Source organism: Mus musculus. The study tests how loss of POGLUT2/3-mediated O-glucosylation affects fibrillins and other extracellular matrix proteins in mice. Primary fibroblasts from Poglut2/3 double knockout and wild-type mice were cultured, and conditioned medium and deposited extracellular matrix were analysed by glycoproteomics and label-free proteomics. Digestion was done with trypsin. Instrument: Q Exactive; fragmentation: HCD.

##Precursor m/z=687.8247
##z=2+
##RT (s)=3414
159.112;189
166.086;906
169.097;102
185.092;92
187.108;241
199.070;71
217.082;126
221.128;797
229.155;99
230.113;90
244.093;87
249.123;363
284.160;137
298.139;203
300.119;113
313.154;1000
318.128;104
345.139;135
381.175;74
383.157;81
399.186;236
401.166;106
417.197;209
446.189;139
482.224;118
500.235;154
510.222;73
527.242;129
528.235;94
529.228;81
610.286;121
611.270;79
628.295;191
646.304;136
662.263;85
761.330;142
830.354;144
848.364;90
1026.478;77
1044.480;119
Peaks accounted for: 166.086 = y1 +F, 313.154 = y2 +F, 187.108 = b2 +VS, 417.197 = b4 +ET, 646.304 = b6 +TQ, 761.330 = b7 +D, 848.364 = b8 +S, 169.097 = b2-H2O, 298.139 = b3-H2O, 399.186 = b4-H2O, 500.235 = b5-H2O, 628.295 = b6-H2O, 830.354 = b8-H2O, 1044.480 = b10-H2O, 159.112 = a2, 199.070 = int SE-H2O, 217.082 = int SE, 221.128 = int TF-CO, 230.113 = int TQ, 244.093 = int QD, 249.123 = int TF, 300.119 = int SET-H2O, 318.128 = int SET, 345.139 = int TQD, 446.189 = int TTQD
First choice: VSETTQDSLTFF (confidence 99%)
Chemical formula: C61H91N13O23
Monoisotopic mass: 1373.6351 Da
Precursor error: -0.2 ppm
Intensity explained: 81%
Cleavages seen: 7 of 11